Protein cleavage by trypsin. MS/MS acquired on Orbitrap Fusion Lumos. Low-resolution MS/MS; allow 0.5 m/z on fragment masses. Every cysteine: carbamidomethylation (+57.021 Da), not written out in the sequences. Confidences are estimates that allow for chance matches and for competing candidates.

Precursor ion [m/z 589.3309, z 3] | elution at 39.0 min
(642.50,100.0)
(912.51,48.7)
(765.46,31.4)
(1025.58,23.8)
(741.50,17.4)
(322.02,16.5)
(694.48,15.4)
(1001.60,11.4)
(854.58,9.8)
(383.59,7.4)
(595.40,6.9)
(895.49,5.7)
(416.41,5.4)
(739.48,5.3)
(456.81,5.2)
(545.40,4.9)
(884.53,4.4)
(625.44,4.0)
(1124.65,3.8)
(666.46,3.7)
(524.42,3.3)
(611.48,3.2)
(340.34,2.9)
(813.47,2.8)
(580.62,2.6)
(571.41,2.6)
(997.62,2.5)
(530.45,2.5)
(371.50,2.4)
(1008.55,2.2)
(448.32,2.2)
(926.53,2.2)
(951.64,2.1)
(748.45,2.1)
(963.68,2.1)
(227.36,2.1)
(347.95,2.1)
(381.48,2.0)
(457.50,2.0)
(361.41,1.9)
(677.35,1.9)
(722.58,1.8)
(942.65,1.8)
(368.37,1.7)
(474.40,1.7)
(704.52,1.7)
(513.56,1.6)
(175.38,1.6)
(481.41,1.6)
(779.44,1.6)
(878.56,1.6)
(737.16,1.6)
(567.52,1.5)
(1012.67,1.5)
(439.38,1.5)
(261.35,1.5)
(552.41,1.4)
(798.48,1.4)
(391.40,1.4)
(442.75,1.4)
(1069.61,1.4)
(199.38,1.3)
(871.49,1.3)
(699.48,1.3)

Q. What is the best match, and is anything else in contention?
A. VHMLNVAFLVPELQR
Chance of being right: 99%
Alternatives: none in contention

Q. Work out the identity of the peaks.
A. y5++ = 322.02, a3 = 340.34, b6++ = 347.95, y6++ = 371.50, y3 = 416.41, b8++ = 456.81, y4 = 545.40, b5 = 595.40, b11++ = 611.48, y5-NH3 = 625.44, y5 = 642.50, a6 = 666.46, b6 = 694.48, y6 = 741.50, b7-NH3 = 748.45, b7 or y13++ = 765.46, y7 = 854.58, b8-NH3 = 895.49, b8 = 912.51, y8 = 1001.60, b9-NH3 = 1008.55, b9 = 1025.58, b10 = 1124.65

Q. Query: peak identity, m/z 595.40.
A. The annotation at m/z 595.40 is b5, which stands for the first 5 residues (VHMLN), charge 1+.

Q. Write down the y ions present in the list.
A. y3, y4, y5, y6, y7 and y8.

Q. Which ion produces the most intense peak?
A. Peak at m/z 642.50, assigned y5: the last 5 residues (PELQR), charge 1+.

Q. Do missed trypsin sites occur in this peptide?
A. It has none.